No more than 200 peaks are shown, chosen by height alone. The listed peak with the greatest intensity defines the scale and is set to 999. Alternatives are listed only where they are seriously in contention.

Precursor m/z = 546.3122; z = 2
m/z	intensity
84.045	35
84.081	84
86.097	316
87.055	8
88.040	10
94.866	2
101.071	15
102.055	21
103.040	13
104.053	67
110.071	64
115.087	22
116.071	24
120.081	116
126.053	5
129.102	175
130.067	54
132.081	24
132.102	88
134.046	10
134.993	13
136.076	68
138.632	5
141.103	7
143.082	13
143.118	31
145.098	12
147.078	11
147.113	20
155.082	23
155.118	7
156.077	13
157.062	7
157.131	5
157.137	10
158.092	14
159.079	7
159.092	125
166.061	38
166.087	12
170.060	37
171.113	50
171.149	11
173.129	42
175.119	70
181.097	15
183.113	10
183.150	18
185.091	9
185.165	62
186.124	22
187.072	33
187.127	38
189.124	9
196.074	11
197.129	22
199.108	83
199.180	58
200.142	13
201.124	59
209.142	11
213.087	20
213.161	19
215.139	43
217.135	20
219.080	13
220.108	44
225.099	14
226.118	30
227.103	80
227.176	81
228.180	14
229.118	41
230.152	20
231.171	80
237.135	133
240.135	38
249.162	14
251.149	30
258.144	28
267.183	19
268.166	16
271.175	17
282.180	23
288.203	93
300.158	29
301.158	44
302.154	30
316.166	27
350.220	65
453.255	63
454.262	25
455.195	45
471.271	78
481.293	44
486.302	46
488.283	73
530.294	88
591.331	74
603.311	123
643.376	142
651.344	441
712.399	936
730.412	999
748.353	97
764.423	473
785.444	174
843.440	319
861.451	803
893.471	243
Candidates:
1) KGSISGISMVL (0.99)
Calculated monoisotopic mass: 1090.6056 Da
Error: +3.9 ppm
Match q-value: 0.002
Protein match: ATP synthase F(0) complex subunit f, mitochondrial (Atp5mf, P56135)
Location: 54-64
Protein's organism: Mus musculus
Measured neutral mass: 1090.610 Da
Termini: one end was not made by the enzyme
Residues the ladder does not order: K1-G2, S3-G6
Fragment annotation: 132.102 (y(1) +L); 231.171 (y(2) +V); 186.124 (b(2) +KG); 530.294 (b(6)); 643.376 (b(7) +I); 730.412 (b(8) +S); 861.451 (b(9) +M); 213.161 (y(2)-H2O); 712.399 (b(8)-H2O); 843.440 (b(9)-H2O); 143.118 (int GI-CO); 171.113 (int GI); 173.129 (int SI-CO); 183.113 (int SI-H2O); 201.124 (int SI); 219.080 (int SM); 240.135 (int GSI-H2O); 258.144 (int GSI); 84.081 (imm. K-NH3); 86.097 (imm. L/I); 104.053 (imm. M)

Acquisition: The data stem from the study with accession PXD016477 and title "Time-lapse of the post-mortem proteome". Derived from Mus musculus. Sample details: strain: CBB6F1; material: mandible (dentary); genotype: wild type; treatment: post-mortem at 21 °C; time: 24 h post-mortem. The enzyme used for digestion was trypsin. MS instrument: Q Exactive.